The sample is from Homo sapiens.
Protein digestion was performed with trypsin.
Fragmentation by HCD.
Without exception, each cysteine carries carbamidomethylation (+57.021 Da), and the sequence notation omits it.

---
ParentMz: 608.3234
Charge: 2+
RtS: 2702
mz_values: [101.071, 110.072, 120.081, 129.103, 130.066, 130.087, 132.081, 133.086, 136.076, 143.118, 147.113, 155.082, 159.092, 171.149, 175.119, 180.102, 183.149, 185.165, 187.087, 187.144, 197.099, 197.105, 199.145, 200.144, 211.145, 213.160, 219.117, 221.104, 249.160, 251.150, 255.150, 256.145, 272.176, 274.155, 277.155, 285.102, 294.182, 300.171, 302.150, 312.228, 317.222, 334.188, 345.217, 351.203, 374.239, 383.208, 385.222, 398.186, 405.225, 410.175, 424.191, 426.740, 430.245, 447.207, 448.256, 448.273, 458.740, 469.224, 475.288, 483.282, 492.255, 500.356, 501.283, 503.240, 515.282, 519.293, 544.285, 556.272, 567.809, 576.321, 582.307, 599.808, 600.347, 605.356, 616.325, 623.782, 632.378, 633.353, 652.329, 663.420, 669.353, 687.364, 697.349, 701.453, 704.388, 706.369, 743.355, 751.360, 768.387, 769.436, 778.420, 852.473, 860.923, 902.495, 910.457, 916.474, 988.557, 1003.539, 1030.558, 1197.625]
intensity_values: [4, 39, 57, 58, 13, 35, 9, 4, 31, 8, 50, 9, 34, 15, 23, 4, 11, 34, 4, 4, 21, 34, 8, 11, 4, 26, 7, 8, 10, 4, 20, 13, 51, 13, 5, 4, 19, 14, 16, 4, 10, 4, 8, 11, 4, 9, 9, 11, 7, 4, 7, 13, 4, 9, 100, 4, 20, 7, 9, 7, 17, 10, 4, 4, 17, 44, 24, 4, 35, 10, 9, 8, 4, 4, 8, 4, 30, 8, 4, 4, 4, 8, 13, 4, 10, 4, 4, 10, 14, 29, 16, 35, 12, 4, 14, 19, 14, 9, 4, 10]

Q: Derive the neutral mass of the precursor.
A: 1214.632 Da; that is (m/z − 1.00728) times 2.

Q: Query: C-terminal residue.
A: K (lysine).

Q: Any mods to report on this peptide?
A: The answer is yes: oxidation on M3.

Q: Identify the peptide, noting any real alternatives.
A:
1. WLM(ox)HLAPGFK - 99%

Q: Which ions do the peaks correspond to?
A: y1 (147.113), y2 (294.182), y3 (351.203), y4 (448.256), y5 (519.293), y6 (632.378), y7 (769.436), y7^2+ (385.222), y8 (916.474), y8^2+ (458.740), y9^2+ (515.282), b2 (300.171), b3 (447.207), b5 (697.349), b6 (768.387), y1-H2O (129.103), y1-NH3 (130.087), y2-NH3 (277.155), y4-H2O (430.245), y8-CH4SO (852.473), y8-CH4SO^2+ (426.740), y9-CH4SO^2+ (483.282), b3-CH4SO (383.208), b5-CH4SO (633.353), b6-CH4SO (704.388), a2 (272.176), a5 (669.353), precursor-CH4SO^2+ (576.321), precursor-NH3^2+ (599.808), PG internal (155.082), HL internal (251.150), M(ox)H internal (285.102), PGF internal (302.150), LM(ox)H internal (398.186), M(ox)HLA internal (469.224), immonium H (110.072), immonium F (120.081), immonium W (159.092)

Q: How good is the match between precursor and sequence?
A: Using the theoretical m/z of 608.3208, one obtains an error of +4.3 ppm.